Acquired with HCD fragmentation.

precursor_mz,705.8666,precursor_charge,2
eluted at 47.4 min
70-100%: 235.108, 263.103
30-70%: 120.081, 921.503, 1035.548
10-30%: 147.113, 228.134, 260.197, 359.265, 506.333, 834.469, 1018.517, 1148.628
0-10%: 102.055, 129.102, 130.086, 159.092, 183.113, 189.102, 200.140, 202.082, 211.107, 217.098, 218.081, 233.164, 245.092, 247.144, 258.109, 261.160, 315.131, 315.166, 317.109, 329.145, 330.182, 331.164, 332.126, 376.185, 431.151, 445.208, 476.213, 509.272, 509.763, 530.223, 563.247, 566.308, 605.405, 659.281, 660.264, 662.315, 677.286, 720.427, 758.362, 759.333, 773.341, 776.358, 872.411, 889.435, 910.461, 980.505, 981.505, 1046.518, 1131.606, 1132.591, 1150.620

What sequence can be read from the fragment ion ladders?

Taking the precursor at m/z 705.8666 with its charge of 2+, we get a neutral mass of 1409.719 Da.

y ions in order from the C-terminus, measured from water plus a proton (19.018):
y1 147.113: +128.095 = K
y2 260.197: +113.084 = L/I
y3 359.265: +99.068 = V
y4 506.333: +147.068 = F
y5 605.405: +99.072 = V
y6 720.427: +115.022 = D
y7 834.469: +114.042 = N
y8 921.503: +87.034 = S
y9 1035.548: +114.045 = N
y10 1148.628: +113.080 = L/I
How far from the last y ion to MH+? 262.10 = a gap consistent with D + F, or M + M

b ladder as read from the N-terminus, with a proton (1.007) as the base:
b2 263.103: +262.096 = a gap consistent with D + F, or M + M
b3 376.185: +113.082 = L/I

From these steps alone: <gap 262.096>LNSNDVFVLK. L = Leu or Ile.

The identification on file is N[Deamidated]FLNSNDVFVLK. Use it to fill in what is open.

N[Deamidated]F accounts for the 262.096 gap (calc. 262.095).
Its calculated mass is 1409.719 Da, and the precursor gives 1409.719.

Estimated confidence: almost certain
Interpreted peaks:
y1: 147.113
y2: 260.197
y3: 359.265
y4: 506.333
y5: 605.405
y6: 720.427
y7: 834.469
y8: 921.503
y9: 1035.548
y10: 1148.628
b2: 263.103
b3: 376.185
y1-H2O: 129.102
y1-NH3: 130.086
y9-NH3: 1018.517
y9-H2O^2: 509.272
y9-NH3^2: 509.763
y10-NH3: 1131.606
y10-NH3^2: 566.308
b2-H2O: 245.092
a2: 235.108
int(LN-CO): 200.140
int(NS): 202.082
int(LN): 228.134
int(FL-CO): 233.164
int(VF): 247.144
int(FL): 261.160
int(LNS): 315.166
int(SND): 317.109
int(NDV): 329.145
int(NSND): 431.151
int(NDVF): 476.213
F immonium: 120.081